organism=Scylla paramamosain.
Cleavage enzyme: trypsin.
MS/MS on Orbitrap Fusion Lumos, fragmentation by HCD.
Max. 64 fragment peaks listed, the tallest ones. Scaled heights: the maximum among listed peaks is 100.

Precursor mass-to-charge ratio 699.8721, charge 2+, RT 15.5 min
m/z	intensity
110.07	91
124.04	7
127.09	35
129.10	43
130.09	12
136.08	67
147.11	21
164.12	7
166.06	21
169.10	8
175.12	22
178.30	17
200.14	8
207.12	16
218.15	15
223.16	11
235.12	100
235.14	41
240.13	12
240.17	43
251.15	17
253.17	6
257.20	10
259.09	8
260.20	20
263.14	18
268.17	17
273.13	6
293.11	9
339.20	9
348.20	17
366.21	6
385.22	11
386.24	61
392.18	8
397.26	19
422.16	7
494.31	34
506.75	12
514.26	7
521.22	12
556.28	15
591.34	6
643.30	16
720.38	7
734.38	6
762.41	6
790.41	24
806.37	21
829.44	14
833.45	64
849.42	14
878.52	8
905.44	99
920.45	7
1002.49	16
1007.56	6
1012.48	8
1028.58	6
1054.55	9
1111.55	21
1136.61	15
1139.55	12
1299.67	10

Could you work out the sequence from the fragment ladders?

For the precursor at m/z 699.8721 in charge state 2+, the neutral mass is 1397.730 Da.

y ladder, starting at 19.018 for water plus a proton, read from the C-terminus:
y1 147.11: +128.09 = K
y2 260.20: +113.09 = L/I
y3 397.26: +137.06 = H
y4 494.31: +97.05 = P
y 878.52: +384.21 = a stretch that the mass alone does not identify
y 1007.56: +129.04 = E
y 1136.61: +129.05 = E
y 1299.67: +163.06 = Y
Remainder from the last y ion to MH+: 99.07 = V

b-ion ladder, read starting at the N-terminus, from a single proton (1.007):
b2 263.14: +262.13 = a gap that may be V + Y (this step gives no order)
b3 392.18: +129.04 = E
b4 521.22: +129.04 = E
b6 790.41: +269.19 = a gap that may be L/I + R (this step gives no order)
b7 905.44: +115.03 = D
b8 1002.49: +97.05 = P
b9 1139.55: +137.06 = H
The last b ion falls 241.18 short of MH+ minus water, which corresponds to a gap that may be K + L/I (this step gives no order)

Sequence with mass gaps: VYEE<gap 269.19>DPHLK. Read L as L or I.

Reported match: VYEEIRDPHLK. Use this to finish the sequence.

Gap 269.19 -> IR (269.185)
Calculated mass 1397.730 Da; observed 1397.730 Da.

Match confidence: secure
Marked peaks: 147.11 y(1), 260.20 y(2), 397.26 y(3), 494.31 y(4), 878.52 y(7), 1007.56 y(8), 1136.61 y(9), 1299.67 y(10), 263.14 b(2), 392.18 b(3), 521.22 b(4), 790.41 b(6), 905.44 b(7), 1002.49 b(8), 1139.55 b(9), 129.10 y(1)-H2O, 130.09 y(1)-NH3, 235.14 a(2), 762.41 a(6), 1111.55 a(9), 207.12 internal PH-CO, 223.16 internal HL-CO, 235.12 internal PH, 251.15 internal HL, 259.09 internal EE, 293.11 internal YE, 348.20 internal PHL, 385.22 internal IRD, 422.16 internal YEE, 514.26 internal EIRD, 110.07 imm H, 136.08 imm Y